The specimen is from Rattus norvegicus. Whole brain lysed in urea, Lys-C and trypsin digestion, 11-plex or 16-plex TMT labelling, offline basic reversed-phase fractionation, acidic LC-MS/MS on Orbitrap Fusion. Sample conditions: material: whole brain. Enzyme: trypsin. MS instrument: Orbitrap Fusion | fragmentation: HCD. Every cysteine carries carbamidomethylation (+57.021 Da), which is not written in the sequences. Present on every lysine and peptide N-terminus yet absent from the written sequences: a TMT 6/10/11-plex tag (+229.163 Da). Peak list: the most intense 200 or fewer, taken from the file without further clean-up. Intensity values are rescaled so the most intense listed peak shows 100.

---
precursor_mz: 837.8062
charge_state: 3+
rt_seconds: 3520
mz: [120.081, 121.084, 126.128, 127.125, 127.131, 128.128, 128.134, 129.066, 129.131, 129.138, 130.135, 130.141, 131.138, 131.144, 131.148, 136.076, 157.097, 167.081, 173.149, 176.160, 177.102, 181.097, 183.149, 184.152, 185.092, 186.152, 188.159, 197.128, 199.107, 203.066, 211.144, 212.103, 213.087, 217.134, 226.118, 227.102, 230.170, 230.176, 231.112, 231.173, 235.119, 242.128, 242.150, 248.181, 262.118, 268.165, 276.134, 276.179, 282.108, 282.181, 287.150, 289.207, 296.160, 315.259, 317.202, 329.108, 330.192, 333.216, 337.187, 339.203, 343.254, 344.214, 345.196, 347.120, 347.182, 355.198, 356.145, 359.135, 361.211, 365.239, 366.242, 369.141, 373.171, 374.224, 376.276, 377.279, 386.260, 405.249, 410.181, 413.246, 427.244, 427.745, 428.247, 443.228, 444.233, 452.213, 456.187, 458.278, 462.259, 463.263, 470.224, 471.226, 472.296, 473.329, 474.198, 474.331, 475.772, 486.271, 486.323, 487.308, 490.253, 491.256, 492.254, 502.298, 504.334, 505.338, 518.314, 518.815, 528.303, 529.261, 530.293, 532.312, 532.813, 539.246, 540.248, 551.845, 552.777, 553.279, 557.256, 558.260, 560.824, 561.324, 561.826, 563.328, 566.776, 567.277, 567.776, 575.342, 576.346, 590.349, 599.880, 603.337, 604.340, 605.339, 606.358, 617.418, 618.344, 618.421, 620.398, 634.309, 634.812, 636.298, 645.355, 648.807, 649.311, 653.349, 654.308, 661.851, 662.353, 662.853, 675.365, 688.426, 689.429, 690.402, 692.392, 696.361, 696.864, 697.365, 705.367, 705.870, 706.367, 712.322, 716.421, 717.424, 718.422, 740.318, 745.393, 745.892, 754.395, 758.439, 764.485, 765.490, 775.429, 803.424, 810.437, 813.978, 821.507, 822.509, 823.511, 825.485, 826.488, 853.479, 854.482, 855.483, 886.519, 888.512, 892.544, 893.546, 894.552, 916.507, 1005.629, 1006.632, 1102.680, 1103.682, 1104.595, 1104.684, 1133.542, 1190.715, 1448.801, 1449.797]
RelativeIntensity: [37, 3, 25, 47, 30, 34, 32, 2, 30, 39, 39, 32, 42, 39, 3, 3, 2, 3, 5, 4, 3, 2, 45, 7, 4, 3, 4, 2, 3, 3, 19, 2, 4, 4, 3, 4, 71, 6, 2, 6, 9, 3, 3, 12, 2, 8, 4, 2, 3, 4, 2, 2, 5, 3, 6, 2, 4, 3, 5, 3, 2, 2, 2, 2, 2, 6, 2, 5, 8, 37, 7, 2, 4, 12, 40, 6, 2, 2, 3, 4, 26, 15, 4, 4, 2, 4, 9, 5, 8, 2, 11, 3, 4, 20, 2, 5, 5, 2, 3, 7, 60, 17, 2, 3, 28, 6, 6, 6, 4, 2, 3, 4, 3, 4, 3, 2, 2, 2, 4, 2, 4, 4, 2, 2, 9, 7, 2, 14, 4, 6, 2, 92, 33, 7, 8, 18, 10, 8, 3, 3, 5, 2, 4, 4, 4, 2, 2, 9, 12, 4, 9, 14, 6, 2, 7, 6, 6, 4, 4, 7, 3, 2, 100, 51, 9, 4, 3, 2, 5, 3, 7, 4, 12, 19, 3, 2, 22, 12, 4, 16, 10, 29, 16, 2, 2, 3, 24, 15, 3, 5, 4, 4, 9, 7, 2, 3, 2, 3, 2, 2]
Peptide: MELLHPLGSDSPIAGFLQK
Confidence: firm, 99%
Other contenders: n/a
Mods: only the fixed ones
Error: -0.2 ppm
Bond coverage: 17 of 18
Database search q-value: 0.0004
From protein: Methylmalonyl CoA epimerase (Mcee, A0A8I6AMQ5)
Location: 158-176
Species: Rattus norvegicus
Observed mass: 2510.397 Da
Fragment assignments:
120.081	imm F
121.084	imm F isotope
126.128	tag reporter
127.125	tag reporter
127.131	tag reporter
128.128	tag reporter
128.134	tag reporter
129.066	internal-AG
129.131	tag reporter
129.138	tag reporter
130.135	tag reporter
130.141	tag reporter
131.138	tag reporter
131.144	tag reporter
131.148	tag reporter
157.097	internal-SP-CO
167.081	internal-SP-H2O
183.149	internal-PL-CO
184.152	internal-PL-CO isotope
185.092	internal-SP
203.066	internal-SD
211.144	internal-PL
230.170	cleaved tag
231.173	cleaved tag isotope
235.119	internal-HP
242.150	internal-LQ
268.165	internal-PLG
276.134	internal-AGF
282.181	internal-PIA
333.216	a1
339.203	internal-PIAG
347.120	internal-GSDS
355.198	internal-PLGS
361.211	b1
373.171	internal-LGSD
376.276	y1
377.279	y1 isotope
427.244	b5^2
427.745	b5^2 isotope
428.247	b5^2 2nd isotope
462.259	a2
463.263	a2 isotope
470.224	internal-PLGSD
471.226	internal-PLGSD isotope
475.772	b6^2
486.271	internal-PIAGF
486.323	y2-H2O
487.308	y2-NH3
490.253	b2
491.256	b2 isotope
504.334	y2
505.338	y2 isotope
532.312	b7^2
532.813	b7^2 isotope
551.845	y8^2
557.256	internal-PLGSDS
558.260	internal-PLGSDS isotope
560.824	b8^2
561.324	b8^2 isotope
561.826	b8^2 2nd isotope
575.342	a3
576.346	a3 isotope
603.337	b3
604.340	b3 isotope
605.339	b3 2nd isotope
617.418	y3
618.421	y3 isotope
661.851	b10^2
662.353	b10^2 isotope
662.853	b10^2 2nd isotope
688.426	a4
689.429	a4 isotope
696.361	b11-H2O^2
696.864	b11-H2O^2 isotope
697.365	b11-H2O^2 2nd isotope
705.367	b11^2
716.421	b4
717.424	b4 isotope
718.422	b4 2nd isotope
764.485	y4
765.490	y4 isotope
810.437	b13^2
821.507	y5
822.509	y5 isotope
823.511	y5 2nd isotope
825.485	a5
826.488	a5 isotope
853.479	b5
854.482	b5 isotope
855.483	b5 2nd isotope
892.544	y6
893.546	y6 isotope
894.552	y6 2nd isotope
1005.629	y7
1006.632	y7 isotope
1102.680	y8
1103.682	y8 isotope
1104.684	y8 2nd isotope
1448.801	y12
1449.797	y12 isotope